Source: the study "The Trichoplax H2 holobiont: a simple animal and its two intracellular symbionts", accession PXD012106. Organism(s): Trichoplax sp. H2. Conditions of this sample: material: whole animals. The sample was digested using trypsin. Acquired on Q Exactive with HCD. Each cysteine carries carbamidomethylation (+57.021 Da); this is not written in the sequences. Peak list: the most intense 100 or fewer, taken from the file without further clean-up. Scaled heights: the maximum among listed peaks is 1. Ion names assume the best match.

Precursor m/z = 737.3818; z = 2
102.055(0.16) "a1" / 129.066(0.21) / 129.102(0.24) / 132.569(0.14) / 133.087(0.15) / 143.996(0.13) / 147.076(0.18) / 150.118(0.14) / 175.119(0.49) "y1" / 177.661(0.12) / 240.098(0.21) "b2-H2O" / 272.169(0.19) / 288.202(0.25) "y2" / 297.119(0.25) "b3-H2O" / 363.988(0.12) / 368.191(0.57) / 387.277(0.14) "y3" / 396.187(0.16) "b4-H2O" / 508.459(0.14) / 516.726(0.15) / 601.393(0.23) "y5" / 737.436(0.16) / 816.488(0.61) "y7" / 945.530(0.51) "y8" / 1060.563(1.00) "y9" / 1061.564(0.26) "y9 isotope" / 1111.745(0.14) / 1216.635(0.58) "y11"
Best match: EQGVDESQTLVLR
Confidence in the match: confident
Alternatives: none
Precursor mass error: +1.3 ppm | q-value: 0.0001 | Residues whose order the peaks leave open: E1-Q2, G3-V4, S7-Q8, T9-L10